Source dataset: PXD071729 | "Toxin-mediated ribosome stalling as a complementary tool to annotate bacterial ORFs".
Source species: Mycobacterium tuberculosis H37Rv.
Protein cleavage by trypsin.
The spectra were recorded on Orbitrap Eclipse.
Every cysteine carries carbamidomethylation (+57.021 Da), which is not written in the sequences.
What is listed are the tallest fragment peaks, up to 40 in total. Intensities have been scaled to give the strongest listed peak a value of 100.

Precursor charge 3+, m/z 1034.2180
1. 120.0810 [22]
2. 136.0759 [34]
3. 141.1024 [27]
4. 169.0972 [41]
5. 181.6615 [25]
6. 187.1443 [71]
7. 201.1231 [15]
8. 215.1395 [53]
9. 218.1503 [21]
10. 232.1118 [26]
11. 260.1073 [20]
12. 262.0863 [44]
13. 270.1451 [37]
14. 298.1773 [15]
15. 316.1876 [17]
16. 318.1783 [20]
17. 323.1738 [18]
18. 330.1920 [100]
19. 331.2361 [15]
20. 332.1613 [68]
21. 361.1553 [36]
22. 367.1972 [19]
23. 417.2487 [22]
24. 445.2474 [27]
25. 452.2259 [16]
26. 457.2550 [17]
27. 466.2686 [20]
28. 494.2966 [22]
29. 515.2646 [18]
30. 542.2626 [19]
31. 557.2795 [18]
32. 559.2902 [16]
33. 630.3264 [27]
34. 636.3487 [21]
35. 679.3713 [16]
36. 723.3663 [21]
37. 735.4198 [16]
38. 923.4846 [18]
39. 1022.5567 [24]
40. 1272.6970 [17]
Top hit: TLTCVLPAYLNALAGNGVHIVTVNDYLAK (very likely)
Theoretical neutral mass: 3099.6427 Da
Precursor error: -3.4 ppm
Matched intensity: 49%
Bonds covered: 9 of 28
Protein: Protein translocase subunit SecA 1 (secA1, P9WGP5)
Location: 108-136
Protein's organism: Mycobacterium tuberculosis
Precursor neutral mass: 3099.632 Da
Order not shown by the fragments: T1-L2, C4-V18, H19-I20, T22-V23, N24-D25, A28-K29
Assigned peaks: 187.1443: a2, 332.1613: internal PAY, 215.1395: b2, 361.1553: internal TCV, 136.0759: Imm-Y, 630.3264: internal PAYLNA, 445.2474: internal LPAY, 1022.5567: y9, 494.2966: y4, 218.1503: y2, 723.3663: y6, 923.4846: y8, 557.2795: b5-H2O, 1272.6970: y11, 316.1876: b3, 559.2902: internal PAYLN, 331.2361: y3, 298.1773: b3-H2O, 201.1231: y2-NH3